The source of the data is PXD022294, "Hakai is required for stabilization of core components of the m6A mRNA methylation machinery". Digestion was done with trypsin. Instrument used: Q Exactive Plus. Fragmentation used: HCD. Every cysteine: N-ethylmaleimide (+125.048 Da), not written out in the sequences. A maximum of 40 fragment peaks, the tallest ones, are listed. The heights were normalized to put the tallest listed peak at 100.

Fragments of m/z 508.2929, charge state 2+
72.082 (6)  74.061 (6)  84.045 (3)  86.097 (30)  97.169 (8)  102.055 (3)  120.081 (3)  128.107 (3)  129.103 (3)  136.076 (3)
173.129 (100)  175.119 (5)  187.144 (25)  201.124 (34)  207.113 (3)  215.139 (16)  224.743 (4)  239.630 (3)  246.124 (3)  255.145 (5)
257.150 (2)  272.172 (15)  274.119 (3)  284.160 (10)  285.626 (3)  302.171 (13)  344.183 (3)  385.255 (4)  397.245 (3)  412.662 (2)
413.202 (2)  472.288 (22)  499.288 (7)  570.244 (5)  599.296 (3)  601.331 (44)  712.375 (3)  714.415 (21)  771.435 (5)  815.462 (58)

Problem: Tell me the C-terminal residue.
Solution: Arginine (R)

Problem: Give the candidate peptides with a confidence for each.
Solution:
1. SITLESIPR, firm, 99%

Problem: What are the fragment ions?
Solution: 74.06 is imm T, 84.05 is imm E-18, 86.10 is imm L/I, 102.06 is imm E, 173.13 is a2, 175.12 is y1, 187.14 is int. IT-28, 201.12 is b2, 215.14 is int. IT, 255.15 is y2-17, 272.17 is y2, 284.16 is b3-18, 302.17 is b3, 344.18 is int. TLE, 385.26 is y3, 397.25 is b4-18, 472.29 is y4, 499.29 is p-18^2, 601.33 is y5, 714.42 is y6, 815.46 is y7

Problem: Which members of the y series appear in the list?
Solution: y1, y2, y3, y4, y5, y6 and y7.

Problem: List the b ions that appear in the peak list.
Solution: b2 and b3.

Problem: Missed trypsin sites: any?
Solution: It has none.